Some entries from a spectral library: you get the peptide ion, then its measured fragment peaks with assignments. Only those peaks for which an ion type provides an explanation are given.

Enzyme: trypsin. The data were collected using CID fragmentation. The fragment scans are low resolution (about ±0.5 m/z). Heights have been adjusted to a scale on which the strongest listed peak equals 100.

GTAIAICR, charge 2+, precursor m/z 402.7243
130.99	2	a(2)
141.01	2	b(2)-H2O
156.98	2	y(1)-H2O
158.97	11	b(2)
212.00	18	b(3)-H2O
230.04	6	b(3)
278.05	14	y(2)
323.72	16	y(6)^2+
325.04	5	b(4)-H2O
343.08	56	b(4)
386.17	5	a(5)
391.13	41	y(3)
392.09	8	y(3) 13C
393.58	100	parent-H2O^2+
396.07	6	b(5)-H2O
414.13	27	b(5)
415.10	6	b(5) 13C
462.17	95	y(4)
463.12	27	y(4) 13C
527.18	11	b(6)
528.17	4	b(6) 13C
575.19	29	y(5)
576.20	11	y(5) 13C
630.26	2	b(7)
646.28	37	y(6)
647.24	14	y(6) 13C
Posterior probability: 0.99